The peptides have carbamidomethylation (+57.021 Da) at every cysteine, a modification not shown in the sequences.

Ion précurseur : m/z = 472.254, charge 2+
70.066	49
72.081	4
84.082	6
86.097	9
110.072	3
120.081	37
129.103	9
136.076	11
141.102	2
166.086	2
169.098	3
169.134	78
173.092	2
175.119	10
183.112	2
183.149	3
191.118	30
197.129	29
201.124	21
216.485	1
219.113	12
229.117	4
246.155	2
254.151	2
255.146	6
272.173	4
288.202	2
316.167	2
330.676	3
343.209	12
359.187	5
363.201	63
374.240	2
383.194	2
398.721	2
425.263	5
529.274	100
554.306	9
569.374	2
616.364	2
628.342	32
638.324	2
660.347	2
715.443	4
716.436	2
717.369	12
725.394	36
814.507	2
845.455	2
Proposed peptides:
  FAPVGEAPR, 0.99
Modifications: none
Calculated mass: 942.4923 Da
Intensity explained: 80%
Bonds covered: 7 of 8
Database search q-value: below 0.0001
Protein's organism: Frankia alni
Order taken from the database: G5-E6
Labelled peaks: 70.066 = Imm-P, 72.081 = Imm-V, 120.081 = Imm-F, 141.102 = int. AP-28, 169.098 = int. AP, 169.134 = int. PV-28, 175.119 = y1, 191.118 = a2, 197.129 = int. PV, 219.113 = b2, 254.151 = int. PVG, 255.146 = y2-17, 272.173 = y2, 316.167 = b3, 343.209 = y3, 363.201 = y7(2+), 383.194 = int. PVGE, 398.721 = y8(2+), 529.274 = y5, 628.342 = y6, 725.394 = y7

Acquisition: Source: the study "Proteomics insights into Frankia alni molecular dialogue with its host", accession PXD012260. This sample is of Frankia alni ACN14a origin. Conditions of this sample: strain: ACN14a. The peptides come from proteins digested with trypsin. What were the spectra measured on? Q Exactive.